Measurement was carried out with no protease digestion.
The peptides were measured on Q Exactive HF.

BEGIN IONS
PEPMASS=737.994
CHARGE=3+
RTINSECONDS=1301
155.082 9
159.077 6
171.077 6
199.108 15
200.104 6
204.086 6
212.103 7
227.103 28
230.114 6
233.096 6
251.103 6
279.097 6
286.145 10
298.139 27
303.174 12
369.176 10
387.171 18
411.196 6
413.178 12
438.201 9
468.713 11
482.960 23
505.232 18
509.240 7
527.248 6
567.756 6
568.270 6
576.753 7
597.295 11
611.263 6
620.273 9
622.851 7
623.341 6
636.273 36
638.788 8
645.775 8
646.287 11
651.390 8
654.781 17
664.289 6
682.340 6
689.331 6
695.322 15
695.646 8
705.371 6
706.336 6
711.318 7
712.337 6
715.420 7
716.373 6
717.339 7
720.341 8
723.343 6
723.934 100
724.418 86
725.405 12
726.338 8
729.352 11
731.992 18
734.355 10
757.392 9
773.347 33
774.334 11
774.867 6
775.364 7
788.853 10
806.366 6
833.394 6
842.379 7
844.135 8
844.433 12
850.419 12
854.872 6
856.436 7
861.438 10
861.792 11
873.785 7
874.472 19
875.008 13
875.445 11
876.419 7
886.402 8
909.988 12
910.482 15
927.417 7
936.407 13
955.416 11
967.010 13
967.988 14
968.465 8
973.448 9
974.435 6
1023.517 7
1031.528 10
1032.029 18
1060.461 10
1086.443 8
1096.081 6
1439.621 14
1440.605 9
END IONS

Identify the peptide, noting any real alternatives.
[-17.0265]-QRDLTHSDSESSLHMSDRQ (prob. 0.99)

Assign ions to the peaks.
[(303.174, "y2"), (387.171, "y6^2"), (411.196, "b7^2"), (468.713, "b8^2"), (505.232, "y4"), (576.753, "b10^2"), (597.295, "b5"), (611.263, "b11-H2O^2"), (620.273, "b11^2"), (636.273, "y5"), (638.788, "y11^2"), (654.781, "b12-H2O^2"), (711.318, "b13-H2O^2"), (717.339, "b6-NH3"), (731.992, "precursor-H2O^3"), (734.355, "b6"), (773.347, "y6"), (788.853, "b14^2"), (936.407, "b8"), (955.416, "b17^2"), (973.448, "y8"), (1439.621, "b13")]

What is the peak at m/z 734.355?
The peak at m/z 734.355 is assigned to b6, which represents the first 6 residues (QRDLTH), charge 1+.

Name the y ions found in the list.
y2, y4, y5, y6, y8 and y11.

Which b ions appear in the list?
b5, b6, b7, b8, b10, b11, b13, b14 and b17.

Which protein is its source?
Stromal interaction molecule 1 (STIM1, Q13586), residues 513 to 531.